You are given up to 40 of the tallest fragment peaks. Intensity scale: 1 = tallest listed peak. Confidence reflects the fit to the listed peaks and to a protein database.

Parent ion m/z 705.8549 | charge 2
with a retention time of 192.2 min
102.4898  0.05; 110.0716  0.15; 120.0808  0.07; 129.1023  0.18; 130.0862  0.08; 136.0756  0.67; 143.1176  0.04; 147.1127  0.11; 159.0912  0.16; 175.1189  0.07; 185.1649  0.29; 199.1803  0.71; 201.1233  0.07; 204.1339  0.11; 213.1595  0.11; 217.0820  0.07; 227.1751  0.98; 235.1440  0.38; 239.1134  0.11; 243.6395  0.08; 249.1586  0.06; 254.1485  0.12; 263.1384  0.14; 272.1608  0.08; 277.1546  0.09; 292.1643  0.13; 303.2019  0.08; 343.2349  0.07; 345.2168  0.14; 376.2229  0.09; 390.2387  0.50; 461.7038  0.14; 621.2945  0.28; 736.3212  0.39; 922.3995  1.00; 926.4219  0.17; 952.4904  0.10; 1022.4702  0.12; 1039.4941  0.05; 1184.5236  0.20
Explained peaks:
ion	m/z
y1	175.1189
y6	621.2945
y7	736.3212
y8	922.3995
y8^2+	461.7038
y10	1184.5236
b2	227.1751
b3	390.2387
a2	199.1803
internal-YV-CO	235.1440
internal-LY-CO	249.1586
internal-YV	263.1384
internal-LY	277.1546
internal-LYV	376.2229
immonium Y	136.0756
immonium W	159.0912
Candidate peptides:
  ILYVWN(deam)GSQSSR, confident
Error: +0.9 ppm | Matched intensity: 69% | Backbone bonds with an ion: 6 of 11 | Protein match: HP domain-containing protein (TRIADDRAFT_54421, B3RRZ6) | Protein positions: 194-205

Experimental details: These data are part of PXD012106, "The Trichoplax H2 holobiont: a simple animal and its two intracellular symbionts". The sample was taken from Trichoplax sp. H2. Conditions of this sample: material: whole animals. Cleaved with trypsin. Run on Q Exactive, fragmented with HCD.